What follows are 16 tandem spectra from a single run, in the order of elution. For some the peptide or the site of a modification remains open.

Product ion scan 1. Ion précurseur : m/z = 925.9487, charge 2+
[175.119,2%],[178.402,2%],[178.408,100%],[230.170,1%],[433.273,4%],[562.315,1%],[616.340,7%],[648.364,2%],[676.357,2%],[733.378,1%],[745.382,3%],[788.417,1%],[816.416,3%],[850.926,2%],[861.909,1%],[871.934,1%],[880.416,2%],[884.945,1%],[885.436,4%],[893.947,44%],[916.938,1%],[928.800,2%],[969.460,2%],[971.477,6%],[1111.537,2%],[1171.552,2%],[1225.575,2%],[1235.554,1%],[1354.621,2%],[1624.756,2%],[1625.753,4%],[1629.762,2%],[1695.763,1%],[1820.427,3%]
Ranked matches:
#1 [+304.2071]-QENGM[+15.9949]PEEPATTAR 0.90
Mass error: +1.5 ppm
Explained intensity: 40%
Species: Homo sapiens
Fragment matches: prec-64^2 = 893.947 | y6 = 616.340 | y9 = 971.477 | b1 = 433.273 | b5-64 = 816.416 | y7 = 745.382 | b5 = 880.416 | y1 = 175.119 | y13-64 = 1354.621 | y12-64 = 1225.575 | b8-64 = 1171.552 | a3 = 648.364 | y11-64 = 1111.537 | b3 = 676.357 | b2 = 562.315 | b4 = 733.378 | b8 = 1235.554 | prec-18^2 = 916.938

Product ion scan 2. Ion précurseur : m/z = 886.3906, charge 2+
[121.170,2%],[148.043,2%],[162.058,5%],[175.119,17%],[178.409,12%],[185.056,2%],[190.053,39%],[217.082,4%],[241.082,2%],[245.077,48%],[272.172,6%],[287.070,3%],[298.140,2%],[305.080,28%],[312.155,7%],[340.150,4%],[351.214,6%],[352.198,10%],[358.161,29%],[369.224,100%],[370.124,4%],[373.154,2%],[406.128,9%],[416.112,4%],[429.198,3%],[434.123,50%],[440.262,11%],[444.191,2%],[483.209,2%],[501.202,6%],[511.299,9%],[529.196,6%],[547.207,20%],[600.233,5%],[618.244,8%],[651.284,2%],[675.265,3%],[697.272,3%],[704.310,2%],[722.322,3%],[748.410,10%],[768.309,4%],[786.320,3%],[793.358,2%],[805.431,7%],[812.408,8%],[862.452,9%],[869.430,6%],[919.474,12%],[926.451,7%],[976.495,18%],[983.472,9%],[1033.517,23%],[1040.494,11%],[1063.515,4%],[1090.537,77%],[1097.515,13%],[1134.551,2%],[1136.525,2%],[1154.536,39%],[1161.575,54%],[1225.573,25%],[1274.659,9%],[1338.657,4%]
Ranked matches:
#1 [+42.0106]-M[+15.9949]DELAGGGGGGPGM[+15.9949]AAPPR 0.99
Mass error: +0.1 ppm
Explained intensity: 93%
Species: Homo sapiens
Fragment matches: y3 = 369.224 | y14-64 = 1090.537 | y15-64 = 1161.575 | b3 = 434.123 | internal DE = 245.077 | y14 = 1154.536 | b1 = 190.053 | internal DEL = 358.161 | b2 = 305.080 | y15 = 1225.573 | y13-64 = 1033.517 | b4 = 547.207 | y12-64 = 976.495 | y1 = 175.119 | y13 = 1097.515 | y11-64 = 919.474 | y4 = 440.262 | y12 = 1040.494 | y8-64 = 748.410 | y3-17 = 352.198 | y16-64 = 1274.659 | y5 = 511.299 | y11 = 983.472 | a3 = 406.128 | y10-64 = 862.452 | b5 = 618.244 | y8 = 812.408 | y9-64 = 805.431 | y10 = 926.451 | b4-18 = 529.196 | y2 = 272.172 | y3-18 = 351.214 | y9 = 869.430 | a1 = 162.058 | b5-18 = 600.233 | internal DE-28 = 217.082 | y16 = 1338.657 | b3-18 = 416.112 | b3-64 = 370.124 | internal DEL-18 = 340.150 | b6 = 675.265 | internal DELA = 429.198 | b2-18 = 287.070 | b4-64 = 483.209 | internal PGM[+15.9949]AA = 444.191 | internal PGM[+15.9949]A = 373.154 | b2-64 = 241.082

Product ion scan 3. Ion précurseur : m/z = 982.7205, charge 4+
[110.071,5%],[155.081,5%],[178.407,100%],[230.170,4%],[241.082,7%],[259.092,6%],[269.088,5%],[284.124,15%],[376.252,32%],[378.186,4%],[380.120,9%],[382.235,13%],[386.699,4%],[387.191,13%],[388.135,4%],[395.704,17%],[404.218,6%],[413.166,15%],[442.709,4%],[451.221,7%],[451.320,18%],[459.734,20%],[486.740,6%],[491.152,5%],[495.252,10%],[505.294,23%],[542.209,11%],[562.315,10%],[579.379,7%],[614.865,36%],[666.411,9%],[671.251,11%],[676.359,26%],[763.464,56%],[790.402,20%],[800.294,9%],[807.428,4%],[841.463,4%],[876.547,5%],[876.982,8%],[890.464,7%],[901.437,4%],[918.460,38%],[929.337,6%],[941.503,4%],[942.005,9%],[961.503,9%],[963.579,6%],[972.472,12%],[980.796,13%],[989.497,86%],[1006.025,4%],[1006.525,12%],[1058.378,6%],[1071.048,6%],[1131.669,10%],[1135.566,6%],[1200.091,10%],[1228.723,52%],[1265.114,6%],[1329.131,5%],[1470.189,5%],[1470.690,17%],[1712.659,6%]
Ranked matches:
#1 [+304.2071]-AEGNNQAPGEEEEEEEEATNTHPPASLPSQK[+304.2071] 0.99
Mass error: -0.3 ppm
Explained intensity: 65%
Species: Homo sapiens
Fragment matches: b7 = 989.497 | y4 = 763.464 | y9 = 1228.723 | b6 = 918.460 | y9^2 = 614.865 | b1 = 376.252 | b4 = 676.359 | b2 = 505.294 | b5 = 790.402 | y1 = 451.320 | internal PGE = 284.124 | internal PGEE = 413.166 | y4^2 = 382.235 | b7-17 = 972.472 | internal PGEEEE = 671.251 | internal PGEEE = 542.209 | y8 = 1131.669 | b3 = 562.315 | y3 = 666.411 | a7 = 961.503 | y15^2 iso1 = 942.005 | y14^2 = 876.982 | a6 = 890.464 | internal EE-18 = 241.082 | y2 = 579.379 | y6 = 963.579 | internal EE = 259.092 | y5 = 876.547 | immonium H = 110.071 | y24^2 = 1470.189 | internal PG = 155.081 | y16^2 = 1006.025 | y15^2 = 941.503 | internal EEE = 388.135 | y13^2 = 841.463 | b6-17 = 901.437

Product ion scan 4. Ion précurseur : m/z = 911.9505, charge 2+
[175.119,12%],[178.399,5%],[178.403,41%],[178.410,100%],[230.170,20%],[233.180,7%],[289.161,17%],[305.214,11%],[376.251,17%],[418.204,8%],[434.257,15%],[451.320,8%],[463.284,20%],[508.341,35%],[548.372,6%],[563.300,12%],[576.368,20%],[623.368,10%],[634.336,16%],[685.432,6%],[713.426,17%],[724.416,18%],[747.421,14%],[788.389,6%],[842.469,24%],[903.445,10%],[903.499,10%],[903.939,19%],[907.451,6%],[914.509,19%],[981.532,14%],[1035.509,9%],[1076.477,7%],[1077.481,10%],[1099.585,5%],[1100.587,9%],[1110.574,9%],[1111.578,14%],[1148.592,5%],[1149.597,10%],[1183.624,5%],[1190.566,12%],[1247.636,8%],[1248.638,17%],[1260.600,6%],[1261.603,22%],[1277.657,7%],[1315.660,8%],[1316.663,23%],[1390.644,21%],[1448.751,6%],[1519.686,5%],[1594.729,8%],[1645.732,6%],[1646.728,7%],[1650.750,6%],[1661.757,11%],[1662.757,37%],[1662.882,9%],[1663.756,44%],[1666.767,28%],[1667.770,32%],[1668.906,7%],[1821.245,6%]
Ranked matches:
#1 [+304.2071]-EEALC[+57.0215]QLQEENR 0.90
Mass error: +0.7 ppm
Explained intensity: 18%
Species: Homo sapiens
Fragment matches: prec-17^2 iso1 = 903.939 | y2 = 289.161 | b3 = 634.336 | b1 = 434.257 | b4 = 747.421 | b2 = 563.300 | y1 = 175.119 | intact tag = 305.214 | prec-17^2 = 903.445 | b6 = 1035.509 | y3 = 418.204 | y8 = 1076.477 | b5 = 907.451 | y6 = 788.389 | y10 = 1260.600 | b7 = 1148.592

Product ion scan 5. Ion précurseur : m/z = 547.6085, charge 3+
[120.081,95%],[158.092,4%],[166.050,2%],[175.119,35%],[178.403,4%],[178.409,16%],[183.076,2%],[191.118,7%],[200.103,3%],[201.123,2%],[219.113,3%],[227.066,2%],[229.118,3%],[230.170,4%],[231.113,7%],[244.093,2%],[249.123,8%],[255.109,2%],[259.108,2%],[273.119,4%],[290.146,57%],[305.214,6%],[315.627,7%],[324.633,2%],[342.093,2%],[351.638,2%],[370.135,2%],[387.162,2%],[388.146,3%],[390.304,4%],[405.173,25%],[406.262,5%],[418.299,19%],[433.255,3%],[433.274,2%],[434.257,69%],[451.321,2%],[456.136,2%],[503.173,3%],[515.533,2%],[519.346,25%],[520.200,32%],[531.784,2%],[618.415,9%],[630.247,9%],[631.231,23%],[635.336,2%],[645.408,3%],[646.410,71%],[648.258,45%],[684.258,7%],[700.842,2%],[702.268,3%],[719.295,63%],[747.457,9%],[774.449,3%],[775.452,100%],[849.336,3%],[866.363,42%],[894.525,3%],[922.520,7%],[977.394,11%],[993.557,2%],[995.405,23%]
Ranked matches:
#1 [+304.2071]-ELVEFAQDDDR 0.99
Mass error: +1.4 ppm
Explained intensity: 89%
Species: Homo sapiens
Fragment matches: b4 = 775.452 | immonium F = 120.081 | b3 = 646.410 | b1 = 434.257 | y6 = 719.295 | y2 = 290.146 | y5 = 648.258 | y7 = 866.363 | y1 = 175.119 | y4 = 520.200 | a2 = 519.346 | y3 = 405.173 | y8 = 995.405 | y5-17 = 631.231 | y8-18 = 977.394 | a3 = 618.415 | y5-18 = 630.247 | a4 = 747.457 | b5 = 922.520 | internal FA-28 = 191.118 | y5-18^2 = 315.627 | intact tag = 305.214 | a1 = 406.262 | y2-17 = 273.119 | y1-17 = 158.092 | internal VE = 229.118 | y4-17 = 503.173 | y7-17 = 849.336 | a5 = 894.525 | y3-17 = 388.146 | internal AQ = 200.103 | y6-17 = 702.268 | internal FA = 219.113 | y5^2 = 324.633 | b6 = 993.557 | y3-18 = 387.162 | y6-17^2 = 351.638 | internal QD = 244.093 | internal VE-28 = 201.123

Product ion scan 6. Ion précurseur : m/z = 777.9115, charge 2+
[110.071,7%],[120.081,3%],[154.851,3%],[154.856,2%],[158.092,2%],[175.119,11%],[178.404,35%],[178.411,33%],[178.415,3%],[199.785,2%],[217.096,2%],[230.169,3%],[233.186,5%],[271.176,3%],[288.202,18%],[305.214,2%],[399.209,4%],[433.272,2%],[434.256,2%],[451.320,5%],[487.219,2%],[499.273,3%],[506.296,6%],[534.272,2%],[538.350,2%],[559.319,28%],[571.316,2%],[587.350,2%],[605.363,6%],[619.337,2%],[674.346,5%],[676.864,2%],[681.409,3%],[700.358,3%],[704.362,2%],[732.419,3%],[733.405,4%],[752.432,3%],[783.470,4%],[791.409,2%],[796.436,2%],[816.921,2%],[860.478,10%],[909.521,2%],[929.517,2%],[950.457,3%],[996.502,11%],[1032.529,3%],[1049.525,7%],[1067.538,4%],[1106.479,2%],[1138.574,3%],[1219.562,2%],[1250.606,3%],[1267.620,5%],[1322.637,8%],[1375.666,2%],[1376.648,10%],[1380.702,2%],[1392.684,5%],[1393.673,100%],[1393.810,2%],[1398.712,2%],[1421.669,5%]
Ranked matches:
#1 [+42.0106]-MGLPRRAGDAAELR 0.70
#2 anything else 0.30
Fragment matches: y5 = 559.319 | y2 = 288.202 | b9 = 996.502 | y1 = 175.119 | b10-18 = 1049.525 | y6 = 674.346 | b12 = 1267.620 | b10 = 1067.538 | b11 = 1138.574 | y2-17 = 271.176 | y1-17 = 158.092 | b10^2 = 534.272 | b13 = 1380.702

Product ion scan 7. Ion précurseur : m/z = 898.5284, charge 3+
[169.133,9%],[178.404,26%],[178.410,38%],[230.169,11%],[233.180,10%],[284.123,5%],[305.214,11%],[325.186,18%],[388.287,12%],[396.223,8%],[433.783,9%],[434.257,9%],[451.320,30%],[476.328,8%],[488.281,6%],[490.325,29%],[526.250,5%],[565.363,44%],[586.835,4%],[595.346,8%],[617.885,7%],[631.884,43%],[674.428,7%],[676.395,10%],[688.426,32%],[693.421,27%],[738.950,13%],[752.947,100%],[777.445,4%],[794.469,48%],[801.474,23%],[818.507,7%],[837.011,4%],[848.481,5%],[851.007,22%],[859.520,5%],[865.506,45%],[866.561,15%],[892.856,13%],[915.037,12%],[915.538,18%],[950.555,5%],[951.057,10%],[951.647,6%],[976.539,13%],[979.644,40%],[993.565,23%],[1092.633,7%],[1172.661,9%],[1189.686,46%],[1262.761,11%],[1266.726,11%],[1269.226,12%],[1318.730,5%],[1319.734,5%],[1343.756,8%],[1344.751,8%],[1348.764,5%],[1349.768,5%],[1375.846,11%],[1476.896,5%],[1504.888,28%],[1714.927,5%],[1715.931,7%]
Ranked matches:
#1 [+304.2071]-EK[+304.2071]LPGELEPVQATQNK[+304.2071] 0.99
Mass error: +1.9 ppm
Explained intensity: 80%
Species: Homo sapiens
Fragment matches: b8^2 = 752.947 | y4 = 794.469 | y8 = 1189.686 | y5 = 865.506 | y2 = 565.363 | b6^2 = 631.884 | b3 = 979.644 | b7^2 = 688.426 | y1 = 451.320 | b3^2 = 490.325 | b8 = 1504.888 | y3 = 693.421 | b9^2 = 801.474 | y6 = 993.565 | b10^2 = 851.007 | internal PVQ = 325.186 | b11^2 iso1 = 915.538 | b2 = 866.561 | prec-17^3 = 892.856 | y6-17 = 976.539 | b11^2 = 915.037 | b6 = 1262.761 | intact tag = 305.214 | b7 = 1375.846 | b12^2 iso1 = 951.057 | y3-17 = 676.395 | b2^2 = 433.783 | b1 = 434.257 | y8-17 = 1172.661 | y8^2 = 595.346 | internal PVQA = 396.223 | y13 iso1 = 1715.931 | y7 = 1092.633 | a3 = 951.647 | y6-18^2 = 488.281 | internal PGE = 284.123 | y13 = 1714.927 | y9 iso1 = 1319.734 | internal PGELE = 526.250 | y9 = 1318.730 | y5-17 = 848.481 | a8 = 1476.896 | b12^2 = 950.555 | y4-17 = 777.445 | y8-17^2 = 586.835

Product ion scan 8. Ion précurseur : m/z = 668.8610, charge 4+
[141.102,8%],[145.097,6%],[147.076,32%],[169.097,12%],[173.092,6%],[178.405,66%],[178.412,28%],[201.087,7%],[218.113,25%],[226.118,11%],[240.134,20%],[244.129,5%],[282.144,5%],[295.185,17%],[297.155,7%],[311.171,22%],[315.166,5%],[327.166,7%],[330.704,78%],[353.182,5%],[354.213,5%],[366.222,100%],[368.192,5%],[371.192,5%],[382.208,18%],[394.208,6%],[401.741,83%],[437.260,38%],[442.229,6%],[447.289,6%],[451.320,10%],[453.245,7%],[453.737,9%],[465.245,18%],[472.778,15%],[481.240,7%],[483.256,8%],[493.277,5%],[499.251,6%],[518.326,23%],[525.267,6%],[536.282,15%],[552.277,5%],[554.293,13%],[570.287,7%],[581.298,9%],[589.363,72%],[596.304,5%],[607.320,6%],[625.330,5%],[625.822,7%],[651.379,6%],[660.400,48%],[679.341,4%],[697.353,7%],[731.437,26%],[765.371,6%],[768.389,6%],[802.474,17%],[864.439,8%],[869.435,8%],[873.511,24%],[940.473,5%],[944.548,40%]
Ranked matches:
#1 [+304.2071]-AAAAAAAAAPAAAATAPTTAATTAATAAQ 0.90
Mass error: +1.8 ppm
Explained intensity: 38%
Species: Homo sapiens
Fragment matches: b4 = 589.363 | b5 = 660.400 | b9 = 944.548 | y1 = 147.076 | b6 = 731.437 | y2 = 218.113 | b8 = 873.511 | b3 = 518.326 | internal AAAP = 311.171 | internal AAP = 240.134 | internal PAAAA = 382.208 | b7 = 802.474 | internal AAT-18 = 226.118 | internal PAAAAT = 483.256 | y2-17 = 201.087 | internal PTTAA = 442.229 | b2 = 447.289 | internal AAT = 244.129 | internal AAAT = 315.166 | internal TAPT = 371.192

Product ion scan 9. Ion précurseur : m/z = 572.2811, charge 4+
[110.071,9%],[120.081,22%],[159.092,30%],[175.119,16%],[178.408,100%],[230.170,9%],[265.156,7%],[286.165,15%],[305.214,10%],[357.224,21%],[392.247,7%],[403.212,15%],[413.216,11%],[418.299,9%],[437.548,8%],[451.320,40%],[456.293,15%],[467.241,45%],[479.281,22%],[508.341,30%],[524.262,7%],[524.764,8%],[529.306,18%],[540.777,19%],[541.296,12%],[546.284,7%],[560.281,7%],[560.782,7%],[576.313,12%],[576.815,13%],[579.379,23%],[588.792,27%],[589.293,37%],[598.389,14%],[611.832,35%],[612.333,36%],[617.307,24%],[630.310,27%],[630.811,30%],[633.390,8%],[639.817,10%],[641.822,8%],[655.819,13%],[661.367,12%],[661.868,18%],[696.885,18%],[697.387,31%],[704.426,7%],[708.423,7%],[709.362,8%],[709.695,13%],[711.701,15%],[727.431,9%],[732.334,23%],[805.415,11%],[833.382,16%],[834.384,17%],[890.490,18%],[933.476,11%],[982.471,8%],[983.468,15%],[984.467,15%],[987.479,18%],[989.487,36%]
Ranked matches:
#1 [+304.2071]-SHFEQWGTLTDC[+57.0215]VVM[+15.9949]R 0.90
Mass error: +2.6 ppm
Explained intensity: 32%
Fragment matches: b5^2 = 467.241 | b7^2 iso1 = 589.293 | immonium W = 159.092 | b8-18^2 iso1 = 630.811 | b8-18^2 = 630.310 | b7^2 = 588.792 | immonium F = 120.081 | y3-64 = 357.224 | b2 = 529.306 | y1 = 175.119 | y4-64 = 456.293 | b4^2 = 403.212 | b5 = 933.476 | b4 = 805.415 | intact tag = 305.214 | immonium H = 110.071 | b2^2 = 265.156 | b6^2 iso1 = 560.782 | b6^2 = 560.281 | b1 = 392.247

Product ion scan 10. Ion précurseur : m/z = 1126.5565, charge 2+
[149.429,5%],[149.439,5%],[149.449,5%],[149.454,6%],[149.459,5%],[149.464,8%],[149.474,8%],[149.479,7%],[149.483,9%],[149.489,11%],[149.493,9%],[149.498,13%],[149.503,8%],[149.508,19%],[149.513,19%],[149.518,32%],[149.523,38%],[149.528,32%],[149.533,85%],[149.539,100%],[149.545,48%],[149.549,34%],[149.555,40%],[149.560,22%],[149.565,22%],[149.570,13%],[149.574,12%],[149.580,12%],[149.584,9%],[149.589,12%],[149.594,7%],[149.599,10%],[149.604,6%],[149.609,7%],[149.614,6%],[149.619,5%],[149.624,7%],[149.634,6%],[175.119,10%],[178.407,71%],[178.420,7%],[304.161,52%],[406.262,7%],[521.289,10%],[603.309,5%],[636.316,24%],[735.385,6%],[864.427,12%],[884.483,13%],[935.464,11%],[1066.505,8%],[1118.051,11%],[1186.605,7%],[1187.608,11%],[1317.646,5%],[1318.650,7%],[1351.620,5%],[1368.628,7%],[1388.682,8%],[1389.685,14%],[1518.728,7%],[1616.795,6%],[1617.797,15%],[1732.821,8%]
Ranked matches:
#1 [+304.2071]-TDDVEAMSSQPALALDER 0.99
Mass error: +1.0 ppm
Explained intensity: 21%
Species: Homo sapiens
Fragment matches: y2 = 304.161 | b3 = 636.316 | y8 = 884.483 | b5 = 864.427 | prec-17^2 = 1118.051 | b6 = 935.464 | y11 iso1 = 1187.608 | b2 = 521.289 | y1 = 175.119 | y13 = 1388.682 | b7 = 1066.505 | y11 = 1186.605 | b1 = 406.262 | b10 = 1368.628 | y12 iso1 = 1318.650 | y15 = 1616.795 | b4 = 735.385 | y5 = 603.309 | y12 = 1317.646

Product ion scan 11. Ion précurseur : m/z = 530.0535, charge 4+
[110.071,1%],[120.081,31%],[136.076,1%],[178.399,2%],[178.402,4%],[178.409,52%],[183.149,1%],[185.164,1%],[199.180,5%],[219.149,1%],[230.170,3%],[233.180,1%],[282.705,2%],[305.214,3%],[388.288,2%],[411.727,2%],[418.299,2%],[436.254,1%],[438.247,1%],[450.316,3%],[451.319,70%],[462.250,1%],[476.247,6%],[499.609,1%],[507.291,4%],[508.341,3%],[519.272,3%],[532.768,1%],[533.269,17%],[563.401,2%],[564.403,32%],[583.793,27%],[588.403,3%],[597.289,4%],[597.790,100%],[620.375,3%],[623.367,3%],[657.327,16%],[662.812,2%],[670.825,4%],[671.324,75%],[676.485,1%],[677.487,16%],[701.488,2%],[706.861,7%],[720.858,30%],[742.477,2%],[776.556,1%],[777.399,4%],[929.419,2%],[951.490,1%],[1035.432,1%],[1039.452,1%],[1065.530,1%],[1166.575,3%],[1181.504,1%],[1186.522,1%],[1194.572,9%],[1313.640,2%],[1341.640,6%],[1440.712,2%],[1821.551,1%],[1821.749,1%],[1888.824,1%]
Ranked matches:
#1 [+304.2071]-RTEMENEFVLIK[+304.2071] 0.99
Mass error: +0.1 ppm
Explained intensity: 70%
Species: Homo sapiens
Fragment matches: b7^2 = 597.790 | b8^2 = 671.324 | y1 = 451.319 | y2 = 564.403 | immonium F = 120.081 | b9^2 = 720.858 | b6^2 = 533.269 | y3 = 677.487 | b7 = 1194.572 | b8 = 1341.640 | b5^2 = 476.247 | b10^2 = 777.399 | a7 = 1166.575 | intact tag = 305.214 | b4^2 = 411.727 | a8 = 1313.640 | b9 = 1440.712 | b8-17^2 = 662.812 | y2^2 = 282.705 | y4 = 776.556 | b6 = 1065.530 | b5 = 951.490

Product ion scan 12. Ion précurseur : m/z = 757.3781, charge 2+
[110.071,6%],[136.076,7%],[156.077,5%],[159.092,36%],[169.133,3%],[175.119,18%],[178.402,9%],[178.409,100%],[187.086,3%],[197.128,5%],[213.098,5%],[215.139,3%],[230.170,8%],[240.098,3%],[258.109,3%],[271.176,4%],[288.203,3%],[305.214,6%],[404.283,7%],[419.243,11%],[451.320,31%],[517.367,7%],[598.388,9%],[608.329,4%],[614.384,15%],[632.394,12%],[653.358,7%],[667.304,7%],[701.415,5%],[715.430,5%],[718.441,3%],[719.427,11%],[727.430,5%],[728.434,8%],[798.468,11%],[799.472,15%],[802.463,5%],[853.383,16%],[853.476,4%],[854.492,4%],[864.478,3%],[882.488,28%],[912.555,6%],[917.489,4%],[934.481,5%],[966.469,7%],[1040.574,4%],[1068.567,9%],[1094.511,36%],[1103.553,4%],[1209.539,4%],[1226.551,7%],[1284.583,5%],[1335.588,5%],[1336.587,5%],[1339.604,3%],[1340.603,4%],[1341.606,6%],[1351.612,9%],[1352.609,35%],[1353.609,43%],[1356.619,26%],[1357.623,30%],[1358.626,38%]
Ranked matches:
#1 [+304.2071]-DC[+57.0215]SWIEMIR 0.99
Mass error: +1.8 ppm
Explained intensity: 21%
Species: Homo sapiens
Fragment matches: immonium W = 159.092 | y8 = 1094.511 | y1 = 175.119 | b4 = 853.383 | y3 = 419.243 | b3 = 667.304 | b5 = 966.469 | b7 = 1226.551 | intact tag = 305.214 | y7 = 934.481 | y2-17 = 271.176 | y2 = 288.203

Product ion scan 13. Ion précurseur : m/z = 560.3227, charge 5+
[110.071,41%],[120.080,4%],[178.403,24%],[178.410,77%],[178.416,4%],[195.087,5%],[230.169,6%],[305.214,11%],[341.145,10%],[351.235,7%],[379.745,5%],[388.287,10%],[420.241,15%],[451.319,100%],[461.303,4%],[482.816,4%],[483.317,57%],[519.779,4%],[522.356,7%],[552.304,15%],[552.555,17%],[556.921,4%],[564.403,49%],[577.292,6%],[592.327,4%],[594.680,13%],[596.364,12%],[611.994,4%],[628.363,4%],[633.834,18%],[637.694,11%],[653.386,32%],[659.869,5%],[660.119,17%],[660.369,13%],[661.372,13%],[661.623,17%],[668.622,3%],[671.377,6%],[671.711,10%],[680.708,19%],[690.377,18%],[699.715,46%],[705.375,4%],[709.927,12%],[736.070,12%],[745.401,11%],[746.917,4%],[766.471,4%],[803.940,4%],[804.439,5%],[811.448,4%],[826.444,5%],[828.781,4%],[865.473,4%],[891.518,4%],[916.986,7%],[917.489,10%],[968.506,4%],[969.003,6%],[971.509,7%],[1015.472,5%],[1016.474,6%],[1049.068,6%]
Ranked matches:
#1 [+304.2071]-DLK[+304.2071]PENILLDDNMNIK[+304.2071] 0.99
Mass error: -3.8 ppm
Explained intensity: 44%
Species: Homo sapiens
Fragment matches: y1 = 451.319 | b3^2 = 483.317 | y2 = 564.403 | b6^2 = 653.386 | y8^2 = 633.834 | y9^2 = 690.377 | b1 = 420.241 | b5^2 = 596.364 | b7^2 = 709.927 | intact tag = 305.214 | internal PEN = 341.145 | y13^2 iso1 = 917.489 | y13^2 = 916.986 | y7^2 = 577.292 | y11^2 iso1 = 804.439 | y6^2 = 519.779 | b8^2 = 766.471 | y11^2 = 803.940 | prec-17^5 = 556.921 | y10^2 = 746.917

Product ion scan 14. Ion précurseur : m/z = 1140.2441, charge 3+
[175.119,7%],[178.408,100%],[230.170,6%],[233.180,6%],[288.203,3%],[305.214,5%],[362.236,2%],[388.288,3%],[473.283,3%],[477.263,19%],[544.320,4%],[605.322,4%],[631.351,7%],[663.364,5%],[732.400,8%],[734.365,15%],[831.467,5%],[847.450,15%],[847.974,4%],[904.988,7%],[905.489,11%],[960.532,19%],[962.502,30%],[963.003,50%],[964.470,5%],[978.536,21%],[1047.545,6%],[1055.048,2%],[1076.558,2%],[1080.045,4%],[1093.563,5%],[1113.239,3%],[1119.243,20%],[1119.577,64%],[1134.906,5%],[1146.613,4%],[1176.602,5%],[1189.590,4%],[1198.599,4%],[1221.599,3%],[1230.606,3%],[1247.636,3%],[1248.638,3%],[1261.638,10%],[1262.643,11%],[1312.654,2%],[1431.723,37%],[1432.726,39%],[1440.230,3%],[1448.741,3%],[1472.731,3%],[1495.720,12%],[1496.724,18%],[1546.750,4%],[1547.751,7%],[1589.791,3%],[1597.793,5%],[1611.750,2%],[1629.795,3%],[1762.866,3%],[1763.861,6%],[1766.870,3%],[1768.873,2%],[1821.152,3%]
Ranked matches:
#1 [+304.2071]-GDGAELIWDK[+304.2071]DDPSAM[+15.9949]DFVTSAANLR 0.99
Mass error: +2.8 ppm
Explained intensity: 58%
Species: Homo sapiens
Fragment matches: b12^2 iso1 = 963.003 | y14-64 iso1 = 1432.726 | y14-64 = 1431.723 | b12^2 = 962.502 | y9 = 978.536 | b7 = 960.532 | b2 = 477.263 | y14 iso1 = 1496.724 | b6 = 847.450 | b5 = 734.365 | y14 = 1495.720 | b11^2 iso1 = 905.489 | b9 iso1 = 1262.643 | b9 = 1261.638 | y7 = 732.400 | y6 = 631.351 | b11^2 = 904.988 | y1 = 175.119 | y15-64 iso1 = 1547.751 | y10 = 1093.563 | internal DK[+304.2071]D = 663.364 | intact tag = 305.214 | y11-64 = 1176.602 | y8 = 831.467 | y15-64 = 1546.750 | b4 = 605.322 | y5 = 544.320 | b8 = 1146.613 | y12-64 iso1 = 1248.638 | y12-64 = 1247.636 | y4 = 473.283 | y2 = 288.203 | b1 = 362.236

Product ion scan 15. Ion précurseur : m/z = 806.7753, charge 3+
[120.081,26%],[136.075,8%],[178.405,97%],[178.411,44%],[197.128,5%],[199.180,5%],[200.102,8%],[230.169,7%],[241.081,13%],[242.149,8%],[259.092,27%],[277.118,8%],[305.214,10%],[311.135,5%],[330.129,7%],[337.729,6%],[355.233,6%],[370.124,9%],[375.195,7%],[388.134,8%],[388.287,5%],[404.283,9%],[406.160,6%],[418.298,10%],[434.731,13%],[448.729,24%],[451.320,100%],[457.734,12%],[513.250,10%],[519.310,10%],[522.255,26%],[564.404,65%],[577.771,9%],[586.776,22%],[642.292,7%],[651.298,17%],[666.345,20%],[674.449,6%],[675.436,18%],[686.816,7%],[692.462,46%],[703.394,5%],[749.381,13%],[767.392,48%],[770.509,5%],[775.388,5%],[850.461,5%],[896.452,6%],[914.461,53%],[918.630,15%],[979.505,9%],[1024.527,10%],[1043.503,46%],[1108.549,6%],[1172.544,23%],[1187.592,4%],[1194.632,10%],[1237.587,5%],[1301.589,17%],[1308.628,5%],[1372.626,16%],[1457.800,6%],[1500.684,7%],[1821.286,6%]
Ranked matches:
#1 [+304.2071]-VDM[+15.9949]TFEEEAQLLQLK[+304.2071] 0.99
Mass error: +1.3 ppm
Explained intensity: 64%
Species: Homo sapiens
Fragment matches: y1 = 451.320 | y2 = 564.404 | b5 = 914.461 | b4 = 767.392 | y3 = 692.462 | b6 = 1043.503 | internal EE = 259.092 | immonium F = 120.081 | b7 = 1172.544 | b3 = 666.345 | y3-17 = 675.436 | b8 = 1301.589 | b9 = 1372.626 | y5 = 918.630 | internal EE-18 = 241.081 | b4-18 = 749.381 | intact tag = 305.214 | b2 = 519.310 | internal EEE-18 = 370.124 | b6-64 = 979.505 | b1 = 404.283 | internal QL = 242.149 | internal FE = 277.118 | internal EEE = 388.134 | internal AQ = 200.102 | b10 = 1500.684 | internal EEA = 330.129 | y3-18 = 674.449 | b5-18 = 896.452 | internal FEE = 406.160 | internal QLL = 355.233 | b7-64 = 1108.549 | b4-64 = 703.394 | b5-64 = 850.461 | b8-64 = 1237.587 | b9-64 = 1308.628

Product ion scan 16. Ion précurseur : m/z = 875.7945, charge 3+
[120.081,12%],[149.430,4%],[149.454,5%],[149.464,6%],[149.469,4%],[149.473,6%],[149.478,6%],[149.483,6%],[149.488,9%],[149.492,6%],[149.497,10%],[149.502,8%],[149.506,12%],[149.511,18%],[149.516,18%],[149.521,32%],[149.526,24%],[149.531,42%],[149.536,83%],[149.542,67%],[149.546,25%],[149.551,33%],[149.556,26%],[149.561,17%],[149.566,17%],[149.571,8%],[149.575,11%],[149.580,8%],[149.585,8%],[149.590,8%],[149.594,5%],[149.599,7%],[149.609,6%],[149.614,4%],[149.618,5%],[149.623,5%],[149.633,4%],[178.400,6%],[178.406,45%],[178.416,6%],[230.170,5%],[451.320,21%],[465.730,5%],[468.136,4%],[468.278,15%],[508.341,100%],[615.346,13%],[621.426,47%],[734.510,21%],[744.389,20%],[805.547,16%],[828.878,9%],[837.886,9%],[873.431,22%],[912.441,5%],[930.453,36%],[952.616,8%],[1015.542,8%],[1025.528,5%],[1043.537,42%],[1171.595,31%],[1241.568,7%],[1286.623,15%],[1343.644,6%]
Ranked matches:
#1 [+304.2071]-YFEEGLQDGNDTFALLGK[+304.2071] 0.99
Mass error: -0.1 ppm
Explained intensity: 40%
Species: Homo sapiens
Fragment matches: y2 = 508.341 | y3 = 621.426 | b6 = 1043.537 | b5 = 930.453 | b7 = 1171.595 | b4 = 873.431 | y4 = 734.510 | y1 = 451.320 | b3 = 744.389 | y5 = 805.547 | b8 = 1286.623 | b1 = 468.278 | b2 = 615.346 | immonium F = 120.081 | a6 = 1015.542 | y6 = 952.616 | b9 = 1343.644 | b6-18 = 1025.528 | b5-18 = 912.441

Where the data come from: The sample derives from Homo sapiens. Digestion protease: trypsin. Note that the data were acquired on Orbitrap Fusion Lumos with HCD fragmentation.